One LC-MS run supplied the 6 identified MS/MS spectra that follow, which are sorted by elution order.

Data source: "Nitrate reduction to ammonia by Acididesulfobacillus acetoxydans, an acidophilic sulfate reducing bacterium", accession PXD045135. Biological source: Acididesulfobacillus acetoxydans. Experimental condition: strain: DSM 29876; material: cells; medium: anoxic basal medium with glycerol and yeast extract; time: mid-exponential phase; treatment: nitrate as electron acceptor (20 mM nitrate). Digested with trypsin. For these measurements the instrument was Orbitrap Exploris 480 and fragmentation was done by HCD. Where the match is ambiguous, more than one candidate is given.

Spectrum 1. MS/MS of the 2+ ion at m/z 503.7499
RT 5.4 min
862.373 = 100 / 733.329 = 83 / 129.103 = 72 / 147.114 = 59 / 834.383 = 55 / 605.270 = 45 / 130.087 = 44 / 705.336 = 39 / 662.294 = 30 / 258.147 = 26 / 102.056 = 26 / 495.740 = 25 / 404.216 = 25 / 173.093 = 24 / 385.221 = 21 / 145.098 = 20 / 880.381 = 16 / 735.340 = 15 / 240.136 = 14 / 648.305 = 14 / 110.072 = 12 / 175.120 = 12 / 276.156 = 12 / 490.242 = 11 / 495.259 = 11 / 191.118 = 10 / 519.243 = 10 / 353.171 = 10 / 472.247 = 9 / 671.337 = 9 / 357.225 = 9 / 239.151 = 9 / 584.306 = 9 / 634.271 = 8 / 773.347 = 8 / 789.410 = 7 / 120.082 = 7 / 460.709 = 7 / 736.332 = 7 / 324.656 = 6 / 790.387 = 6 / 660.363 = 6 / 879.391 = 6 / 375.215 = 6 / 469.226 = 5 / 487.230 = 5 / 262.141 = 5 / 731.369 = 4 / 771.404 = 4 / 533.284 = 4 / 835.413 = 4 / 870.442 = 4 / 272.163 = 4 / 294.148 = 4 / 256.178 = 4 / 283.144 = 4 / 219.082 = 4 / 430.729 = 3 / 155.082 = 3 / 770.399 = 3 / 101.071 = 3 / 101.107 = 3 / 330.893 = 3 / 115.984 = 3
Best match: TAVSPEQM[+15.9949]K
Confidence in the match: very high
Theoretical neutral mass: 1005.4801 Da; Bond coverage: 5 of 8; Species: Acididesulfobacillus acetoxydans
Matched peaks:
862.373 = 100 = none / 733.329 = 83 = none / 129.103 = 72 = y1-H2O / 147.114 = 59 = y1 / 834.383 = 55 = none / 605.270 = 45 = none / 130.087 = 44 = y1-NH3 / 705.336 = 39 = none / 662.294 = 30 = none / 258.147 = 26 = none / 102.056 = 26 = immonium E / 495.740 = 25 = none / 404.216 = 25 = none / 173.093 = 24 = b2 / 385.221 = 21 = none / 145.098 = 20 = a2 / 880.381 = 16 = none / 735.340 = 15 = y6 / 240.136 = 14 = none / 648.305 = 14 = y5 / 110.072 = 12 = none / 175.120 = 12 = none / 276.156 = 12 = none / 490.242 = 11 = none / 495.259 = 11 = none / 191.118 = 10 = none / 519.243 = 10 = none / 353.171 = 10 = none / 472.247 = 9 = none / 671.337 = 9 = y6-CH4SO / 357.225 = 9 = none / 239.151 = 9 = none / 584.306 = 9 = y5-CH4SO / 634.271 = 8 = none / 773.347 = 8 = none / 789.410 = 7 = none / 120.082 = 7 = none / 460.709 = 7 = none / 736.332 = 7 = none / 324.656 = 6 = y5++ / 790.387 = 6 = none / 660.363 = 6 = none / 879.391 = 6 = none / 375.215 = 6 = none / 469.226 = 5 = none / 487.230 = 5 = none / 262.141 = 5 = none / 731.369 = 4 = none / 771.404 = 4 = none / 533.284 = 4 = none / 835.413 = 4 = none / 870.442 = 4 = none / 272.163 = 4 = b3 / 294.148 = 4 = y2 / 256.178 = 4 = none / 283.144 = 4 = none / 219.082 = 4 = none / 430.729 = 3 = none / 155.082 = 3 = b2-H2O / 770.399 = 3 = none / 101.071 = 3 = immonium Q / 101.107 = 3 = immonium K / 330.893 = 3 = none / 115.984 = 3 = none
Probable co-eluting peptide: AFRDDGAEK, 2+, precursor 504.74. Ions: y2 276.156; b3 375.215; y4 404.216; b4 490.242; y5 519.243; b5 605.270; y6 634.271; b6 662.294; b7 733.329; b8 862.373

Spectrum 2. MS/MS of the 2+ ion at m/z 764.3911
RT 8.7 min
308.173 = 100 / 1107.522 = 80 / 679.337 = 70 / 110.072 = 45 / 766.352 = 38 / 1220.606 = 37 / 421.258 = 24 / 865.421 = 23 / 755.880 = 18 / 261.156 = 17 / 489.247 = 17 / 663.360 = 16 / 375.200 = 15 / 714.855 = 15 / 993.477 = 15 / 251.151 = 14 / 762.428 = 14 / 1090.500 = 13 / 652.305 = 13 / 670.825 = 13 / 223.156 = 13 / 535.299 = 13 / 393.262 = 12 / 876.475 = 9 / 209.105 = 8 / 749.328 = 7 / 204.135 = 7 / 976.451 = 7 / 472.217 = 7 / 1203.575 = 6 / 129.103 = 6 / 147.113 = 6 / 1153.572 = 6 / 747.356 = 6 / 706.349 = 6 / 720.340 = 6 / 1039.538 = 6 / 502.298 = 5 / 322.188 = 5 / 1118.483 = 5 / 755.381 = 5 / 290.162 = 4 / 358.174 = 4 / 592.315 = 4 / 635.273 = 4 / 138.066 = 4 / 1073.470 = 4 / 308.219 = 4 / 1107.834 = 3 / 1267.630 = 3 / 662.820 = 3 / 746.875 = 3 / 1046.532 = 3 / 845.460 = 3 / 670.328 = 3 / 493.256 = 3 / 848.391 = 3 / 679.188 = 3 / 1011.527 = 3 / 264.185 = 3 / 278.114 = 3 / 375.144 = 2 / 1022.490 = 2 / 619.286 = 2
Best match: VAHINQVNYNNGGK
Confidence in the match: very high
Theoretical neutral mass: 1526.7590 Da; Bond coverage: 13 of 13; Species: Acididesulfobacillus acetoxydans
Matched peaks:
308.173 = 100 = b3 / 1107.522 = 80 = y10 / 679.337 = 70 = y12++ / 110.072 = 45 = immonium H / 766.352 = 38 = y7 / 1220.606 = 37 = y11 / 421.258 = 24 = b4 / 865.421 = 23 = y8 / 755.880 = 18 = precursor-NH3++ / 261.156 = 17 = y3 / 489.247 = 17 = y5 / 663.360 = 16 = b6 / 375.200 = 15 = y4 / 714.855 = 15 = y13++ / 993.477 = 15 = y9 / 251.151 = 14 = internal HI / 762.428 = 14 = b7 / 1090.500 = 13 = y10-NH3 / 652.305 = 13 = y6 / 670.825 = 13 = y12-NH3++ / 223.156 = 13 = internal HI-CO / 535.299 = 13 = b5 / 393.262 = 12 = a4 / 876.475 = 9 = b8 / 209.105 = 8 = internal AH / 749.328 = 7 = y7-NH3 / 204.135 = 7 = y2 / 976.451 = 7 = y9-NH3 / 472.217 = 7 = y5-NH3 / 1203.575 = 6 = y11-NH3 / 129.103 = 6 = y1-H2O / 147.113 = 6 = y1 / 1153.572 = 6 = b10 / 747.356 = 6 = none / 706.349 = 6 = y13-NH3++ / 720.340 = 6 = none / 1039.538 = 6 = b9 / 502.298 = 5 = none / 322.188 = 5 = internal AHI / 1118.483 = 5 = none / 755.381 = 5 = precursor-H2O++ / 290.162 = 4 = b3-H2O / 358.174 = 4 = y4-NH3 / 592.315 = 4 = none / 635.273 = 4 = none / 138.066 = 4 = none / 1073.470 = 4 = none / 308.219 = 4 = none / 1107.834 = 3 = none / 1267.630 = 3 = b11 / 662.820 = 3 = b12++ / 746.875 = 3 = none / 1046.532 = 3 = none / 845.460 = 3 = none / 670.328 = 3 = none / 493.256 = 3 = internal HINQ / 848.391 = 3 = y8-NH3 / 679.188 = 3 = none / 1011.527 = 3 = none / 264.185 = 3 = none / 278.114 = 3 = internal NY / 375.144 = 2 = none / 1022.490 = 2 = none / 619.286 = 2 = none

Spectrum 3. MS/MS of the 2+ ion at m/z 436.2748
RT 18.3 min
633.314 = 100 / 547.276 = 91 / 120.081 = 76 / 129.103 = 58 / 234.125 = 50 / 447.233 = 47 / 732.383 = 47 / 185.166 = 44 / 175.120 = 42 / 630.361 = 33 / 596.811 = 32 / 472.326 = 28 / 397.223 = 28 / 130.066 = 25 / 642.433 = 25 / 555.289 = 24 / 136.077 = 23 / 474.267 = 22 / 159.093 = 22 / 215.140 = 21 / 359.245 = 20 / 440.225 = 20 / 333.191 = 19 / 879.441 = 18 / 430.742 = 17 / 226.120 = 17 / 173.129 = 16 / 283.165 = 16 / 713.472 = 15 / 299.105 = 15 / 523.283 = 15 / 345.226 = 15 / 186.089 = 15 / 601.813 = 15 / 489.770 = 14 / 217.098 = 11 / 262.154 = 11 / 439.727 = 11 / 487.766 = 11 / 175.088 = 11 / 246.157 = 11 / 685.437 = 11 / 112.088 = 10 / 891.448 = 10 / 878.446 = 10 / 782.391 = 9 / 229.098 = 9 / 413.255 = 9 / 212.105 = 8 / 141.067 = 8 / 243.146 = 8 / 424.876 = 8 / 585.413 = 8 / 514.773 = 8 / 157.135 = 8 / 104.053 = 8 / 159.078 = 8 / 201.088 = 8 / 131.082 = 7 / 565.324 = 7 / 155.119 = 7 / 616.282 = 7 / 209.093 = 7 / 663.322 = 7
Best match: GTAGLLIAR
Confidence in the match: high
Theoretical neutral mass: 870.5287 Da; Bond coverage: 7 of 8
Matched peaks:
633.314 = 100 = none / 547.276 = 91 = none / 120.081 = 76 = none / 129.103 = 58 = none / 234.125 = 50 = none / 447.233 = 47 = none / 732.383 = 47 = none / 185.166 = 44 = none / 175.120 = 42 = y1 / 630.361 = 33 = none / 596.811 = 32 = none / 472.326 = 28 = y4 / 397.223 = 28 = none / 130.066 = 25 = none / 642.433 = 25 = y6 / 555.289 = 24 = none / 136.077 = 23 = none / 474.267 = 22 = none / 159.093 = 22 = none / 215.140 = 21 = none / 359.245 = 20 = y3 / 440.225 = 20 = none / 333.191 = 19 = none / 879.441 = 18 = none / 430.742 = 17 = none / 226.120 = 17 = none / 173.129 = 16 = none / 283.165 = 16 = none / 713.472 = 15 = y7 / 299.105 = 15 = none / 523.283 = 15 = none / 345.226 = 15 = none / 186.089 = 15 = none / 601.813 = 15 = none / 489.770 = 14 = none / 217.098 = 11 = none / 262.154 = 11 = none / 439.727 = 11 = none / 487.766 = 11 = none / 175.088 = 11 = none / 246.157 = 11 = y2 / 685.437 = 11 = none / 112.088 = 10 = immonium R-NH3 / 891.448 = 10 = none / 878.446 = 10 = none / 782.391 = 9 = none / 229.098 = 9 = none / 413.255 = 9 = none / 212.105 = 8 = b3-H2O / 141.067 = 8 = b2-H2O / 243.146 = 8 = none / 424.876 = 8 = none / 585.413 = 8 = y5 / 514.773 = 8 = none / 157.135 = 8 = none / 104.053 = 8 = none / 159.078 = 8 = b2 / 201.088 = 8 = none / 131.082 = 7 = a2 / 565.324 = 7 = none / 155.119 = 7 = none / 616.282 = 7 = none / 209.093 = 7 = none / 663.322 = 7 = none
Probable co-eluting peptide: NFANKVWNASR, 3+, precursor 436.23. Ions: y2 262.154; y3 333.191; y4 447.233; y5 633.314; y6 732.383

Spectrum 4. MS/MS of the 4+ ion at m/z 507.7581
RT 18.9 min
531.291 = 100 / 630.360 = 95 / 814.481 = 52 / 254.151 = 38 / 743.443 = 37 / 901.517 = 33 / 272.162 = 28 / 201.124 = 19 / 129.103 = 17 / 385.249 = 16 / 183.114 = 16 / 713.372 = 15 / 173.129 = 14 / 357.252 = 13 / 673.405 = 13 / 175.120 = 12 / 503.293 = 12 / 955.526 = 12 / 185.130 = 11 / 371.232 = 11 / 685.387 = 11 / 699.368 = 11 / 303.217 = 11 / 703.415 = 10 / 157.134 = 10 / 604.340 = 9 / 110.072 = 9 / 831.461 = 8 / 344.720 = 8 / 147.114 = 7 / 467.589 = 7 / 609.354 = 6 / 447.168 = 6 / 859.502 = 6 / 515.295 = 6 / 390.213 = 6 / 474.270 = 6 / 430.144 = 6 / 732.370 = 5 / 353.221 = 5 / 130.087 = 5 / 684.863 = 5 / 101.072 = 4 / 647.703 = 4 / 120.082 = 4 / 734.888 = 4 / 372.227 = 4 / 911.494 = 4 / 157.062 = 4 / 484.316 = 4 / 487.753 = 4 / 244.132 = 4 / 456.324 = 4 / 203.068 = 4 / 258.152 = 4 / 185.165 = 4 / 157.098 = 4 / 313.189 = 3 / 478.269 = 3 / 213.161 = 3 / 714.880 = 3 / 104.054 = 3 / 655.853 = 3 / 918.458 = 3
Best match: QGNM[+15.9949]LASAFHPELTPDKR
Confidence in the match: high
Theoretical neutral mass: 2026.9895 Da; Bond coverage: 8 of 17; Species: Acididesulfobacillus acetoxydans
Matched peaks:
531.291 = 100 = none / 630.360 = 95 = none / 814.481 = 52 = none / 254.151 = 38 = none / 743.443 = 37 = none / 901.517 = 33 = none / 272.162 = 28 = none / 201.124 = 19 = none / 129.103 = 17 = none / 385.249 = 16 = none / 183.114 = 16 = none / 713.372 = 15 = none / 173.129 = 14 = none / 357.252 = 13 = none / 673.405 = 13 = none / 175.120 = 12 = y1 / 503.293 = 12 = none / 955.526 = 12 = y8 / 185.130 = 11 = none / 371.232 = 11 = none / 685.387 = 11 = none / 699.368 = 11 = y12++ / 303.217 = 11 = y2 / 703.415 = 10 = none / 157.134 = 10 = none / 604.340 = 9 = none / 110.072 = 9 = immonium H / 831.461 = 8 = none / 344.720 = 8 = none / 147.114 = 7 = none / 467.589 = 7 = none / 609.354 = 6 = none / 447.168 = 6 = b4 / 859.502 = 6 = none / 515.295 = 6 = y4 / 390.213 = 6 = none / 474.270 = 6 = none / 430.144 = 6 = b4-NH3 / 732.370 = 5 = none / 353.221 = 5 = none / 130.087 = 5 = none / 684.863 = 5 = none / 101.072 = 4 = a1 / 647.703 = 4 = none / 120.082 = 4 = immonium F / 734.888 = 4 = y13++ / 372.227 = 4 = none / 911.494 = 4 = none / 157.062 = 4 = none / 484.316 = 4 = none / 487.753 = 4 = none / 244.132 = 4 = none / 456.324 = 4 = none / 203.068 = 4 = none / 258.152 = 4 = y4++ / 185.165 = 4 = none / 157.098 = 4 = none / 313.189 = 3 = none / 478.269 = 3 = y8++ / 213.161 = 3 = none / 714.880 = 3 = none / 104.054 = 3 = immonium M / 655.853 = 3 = y11++ / 918.458 = 3 = b17-H2O++
Probable co-eluting peptide: LSALVGEAVR, 2+, precursor 507.80. Ions: b2 201.124; b3 272.162; b4 385.249; y4 474.270; b5 484.316; y5 531.291; y6 630.360; y7 743.443; y8 814.481; y9 901.517

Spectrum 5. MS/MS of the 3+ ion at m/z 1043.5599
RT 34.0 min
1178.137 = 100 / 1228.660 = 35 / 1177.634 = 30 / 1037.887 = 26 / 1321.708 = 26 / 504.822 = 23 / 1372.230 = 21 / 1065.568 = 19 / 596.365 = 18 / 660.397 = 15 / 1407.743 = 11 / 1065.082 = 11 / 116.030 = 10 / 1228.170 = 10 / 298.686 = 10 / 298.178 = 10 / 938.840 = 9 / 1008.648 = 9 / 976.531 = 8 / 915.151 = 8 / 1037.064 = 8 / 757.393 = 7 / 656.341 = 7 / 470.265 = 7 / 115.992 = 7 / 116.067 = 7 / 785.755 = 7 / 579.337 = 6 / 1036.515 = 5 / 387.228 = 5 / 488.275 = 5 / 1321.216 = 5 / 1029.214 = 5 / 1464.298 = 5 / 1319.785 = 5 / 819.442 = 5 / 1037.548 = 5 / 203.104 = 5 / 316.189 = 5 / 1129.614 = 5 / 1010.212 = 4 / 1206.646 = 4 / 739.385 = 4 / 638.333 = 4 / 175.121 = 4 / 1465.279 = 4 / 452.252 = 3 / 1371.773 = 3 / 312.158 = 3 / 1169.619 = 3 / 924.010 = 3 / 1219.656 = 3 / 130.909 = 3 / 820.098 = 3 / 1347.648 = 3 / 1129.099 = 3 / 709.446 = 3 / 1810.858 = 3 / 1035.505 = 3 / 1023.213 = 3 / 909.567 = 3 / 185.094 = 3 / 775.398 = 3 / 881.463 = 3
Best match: TTLATWTPKGPEFSYEPVDVSLIPPRAR
Confidence in the match: high
Theoretical neutral mass: 3127.6342 Da; Bond coverage: 13 of 27; Species: Acididesulfobacillus acetoxydans
Matched peaks:
1178.137 = 100 = none / 1228.660 = 35 = none / 1177.634 = 30 = y21++ / 1037.887 = 26 = precursor-NH3+++ / 1321.708 = 26 = none / 504.822 = 23 = y9++ / 1372.230 = 21 = none / 1065.568 = 19 = none / 596.365 = 18 = y5 / 660.397 = 15 = y12++ / 1407.743 = 11 = none / 1065.082 = 11 = none / 116.030 = 10 = none / 1228.170 = 10 = y22++ / 298.686 = 10 = y5++ / 298.178 = 10 = b3-H2O / 938.840 = 9 = none / 1008.648 = 9 = y9 / 976.531 = 8 = none / 915.151 = 8 = none / 1037.064 = 8 = none / 757.393 = 7 = b7-H2O / 656.341 = 7 = b6-H2O / 470.265 = 7 = b5-H2O / 115.992 = 7 = none / 116.067 = 7 = none / 785.755 = 7 = none / 579.337 = 6 = y5-NH3 / 1036.515 = 5 = none / 387.228 = 5 = b4 / 488.275 = 5 = b5 / 1321.216 = 5 = y23++ / 1029.214 = 5 = none / 1464.298 = 5 = none / 1319.785 = 5 = y12 / 819.442 = 5 = none / 1037.548 = 5 = precursor-H2O+++ / 203.104 = 5 = b2 / 316.189 = 5 = b3 / 1129.614 = 5 = none / 1010.212 = 4 = none / 1206.646 = 4 = none / 739.385 = 4 = none / 638.333 = 4 = none / 175.121 = 4 = y1 / 1465.279 = 4 = none / 452.252 = 3 = none / 1371.773 = 3 = none / 312.158 = 3 = internal PVD / 1169.619 = 3 = none / 924.010 = 3 = none / 1219.656 = 3 = y22-NH3++ / 130.909 = 3 = none / 820.098 = 3 = none / 1347.648 = 3 = none / 1129.099 = 3 = y20++ / 709.446 = 3 = y6 / 1810.858 = 3 = none / 1035.505 = 3 = none / 1023.213 = 3 = none / 909.567 = 3 = y8 / 185.094 = 3 = b2-H2O / 775.398 = 3 = b7 / 881.463 = 3 = none

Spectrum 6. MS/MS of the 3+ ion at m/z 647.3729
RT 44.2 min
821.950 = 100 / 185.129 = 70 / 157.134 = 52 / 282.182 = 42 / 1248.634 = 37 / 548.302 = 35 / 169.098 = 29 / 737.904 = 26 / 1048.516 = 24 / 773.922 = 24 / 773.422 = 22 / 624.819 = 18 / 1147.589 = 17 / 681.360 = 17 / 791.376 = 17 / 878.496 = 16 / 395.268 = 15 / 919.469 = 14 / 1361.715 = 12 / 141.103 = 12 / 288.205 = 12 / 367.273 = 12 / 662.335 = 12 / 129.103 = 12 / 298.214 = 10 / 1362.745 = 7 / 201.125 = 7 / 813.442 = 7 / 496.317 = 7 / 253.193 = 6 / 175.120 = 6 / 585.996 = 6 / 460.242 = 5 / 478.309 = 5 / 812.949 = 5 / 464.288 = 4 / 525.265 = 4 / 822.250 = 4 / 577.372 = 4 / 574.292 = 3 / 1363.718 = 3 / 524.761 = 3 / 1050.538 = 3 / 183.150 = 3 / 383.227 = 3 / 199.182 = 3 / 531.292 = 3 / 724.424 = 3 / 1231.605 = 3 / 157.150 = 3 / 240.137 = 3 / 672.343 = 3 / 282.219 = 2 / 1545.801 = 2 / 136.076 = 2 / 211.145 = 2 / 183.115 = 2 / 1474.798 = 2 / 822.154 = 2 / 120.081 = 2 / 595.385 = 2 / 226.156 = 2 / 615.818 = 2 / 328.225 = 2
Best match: ALLPALITVEKEMNELR
Confidence in the match: very high
Theoretical neutral mass: 1939.0812 Da; Bond coverage: 14 of 16; Species: Acididesulfobacillus acetoxydans
Matched peaks:
821.950 = 100 = y14++ / 185.129 = 70 = b2 / 157.134 = 52 = a2 / 282.182 = 42 = internal LPA / 1248.634 = 37 = y10 / 548.302 = 35 = y14+++ / 169.098 = 29 = internal PA / 737.904 = 26 = y12++ / 1048.516 = 24 = y8 / 773.922 = 24 = y13++ M+1 / 773.422 = 22 = y13++ / 624.819 = 18 = y10++ / 1147.589 = 17 = y9 / 681.360 = 17 = y11++ / 791.376 = 17 = y6 / 878.496 = 16 = y15++ / 395.268 = 15 = b4 / 919.469 = 14 = y7 / 1361.715 = 12 = y11 / 141.103 = 12 = internal PA-CO / 288.205 = 12 = y2 / 367.273 = 12 = a4 / 662.335 = 12 = y5 / 129.103 = 12 = none / 298.214 = 10 = b3 / 1362.745 = 7 = none / 201.125 = 7 = internal TV / 813.442 = 7 = y14-NH3++ / 496.317 = 7 = internal PALIT / 253.193 = 6 = none / 175.120 = 6 = y1 / 585.996 = 6 = y15+++ / 460.242 = 5 = y7++ / 478.309 = 5 = none / 812.949 = 5 = y14-H2O++ / 464.288 = 4 = none / 525.265 = 4 = y8++ M+1 / 822.250 = 4 = none / 577.372 = 4 = none / 574.292 = 3 = y9++ / 1363.718 = 3 = none / 524.761 = 3 = y8++ / 1050.538 = 3 = none / 183.150 = 3 = internal LP-CO / 383.227 = 3 = none / 199.182 = 3 = none / 531.292 = 3 = y4 / 724.424 = 3 = none / 1231.605 = 3 = y10-NH3 / 157.150 = 3 = none / 240.137 = 3 = none / 672.343 = 3 = none / 282.219 = 2 = none / 1545.801 = 2 = none / 136.076 = 2 = none / 211.145 = 2 = internal LP / 183.115 = 2 = internal TV-H2O / 1474.798 = 2 = y12 / 822.154 = 2 = none / 120.081 = 2 = none / 595.385 = 2 = internal PALITV / 226.156 = 2 = none / 615.818 = 2 = y10-H2O++ / 328.225 = 2 = internal LIT